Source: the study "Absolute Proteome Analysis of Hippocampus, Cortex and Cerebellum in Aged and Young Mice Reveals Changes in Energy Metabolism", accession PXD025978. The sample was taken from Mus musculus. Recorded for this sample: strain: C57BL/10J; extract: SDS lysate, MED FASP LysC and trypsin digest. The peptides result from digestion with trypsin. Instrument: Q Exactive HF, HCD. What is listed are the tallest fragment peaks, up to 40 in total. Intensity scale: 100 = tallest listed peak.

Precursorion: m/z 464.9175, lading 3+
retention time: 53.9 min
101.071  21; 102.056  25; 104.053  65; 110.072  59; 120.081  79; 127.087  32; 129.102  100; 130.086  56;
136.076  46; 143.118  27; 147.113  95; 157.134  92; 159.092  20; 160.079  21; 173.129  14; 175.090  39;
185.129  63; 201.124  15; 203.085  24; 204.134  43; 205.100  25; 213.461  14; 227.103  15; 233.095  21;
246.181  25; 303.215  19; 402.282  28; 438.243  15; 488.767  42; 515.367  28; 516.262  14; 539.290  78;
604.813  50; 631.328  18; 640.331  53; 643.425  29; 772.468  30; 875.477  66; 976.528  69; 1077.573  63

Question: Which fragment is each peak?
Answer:
| m/z | ion |
|---|---|
| 147.113 | y1 +K |
| 303.215 | y2 +R |
| 402.282 | y3 +V |
| 515.367 | y4 +I |
| 643.425 | y5 +Q |
| 772.468 | y6 +E |
| 875.477 | y7 +C |
| 438.243 | y7++ |
| 976.528 | y8 +T |
| 488.767 | y8++ |
| 1077.573 | y9 +T |
| 539.290 | y9++ |
| 604.813 | y10++ +M |
| 640.331 | y11++ +A |
| 185.129 | b2 +IA |
| 129.102 | y1-H2O |
| 130.086 | y1-NH3 |
| 631.328 | y11-H2O++ |
| 157.134 | a2 |
| 175.090 | int. AM-CO |
| 203.085 | int. AM |
| 205.100 | int. MT-CO |
| 233.095 | int. MT |
| 101.071 | imm(Q) |
| 102.056 | imm(E) |
| 104.053 | imm(M) |

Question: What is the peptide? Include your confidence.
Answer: IAMTTCEQIVRK (99%)

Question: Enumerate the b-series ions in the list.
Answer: b2.

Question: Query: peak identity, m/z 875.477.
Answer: m/z 875.477 is identified as y7, representing the last 7 residues (CEQIVRK), charge 1+.

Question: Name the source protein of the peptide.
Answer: CCR4-NOT transcription complex subunit 1 (Cnot1, Q6ZQ08), residues 1414 to 1425.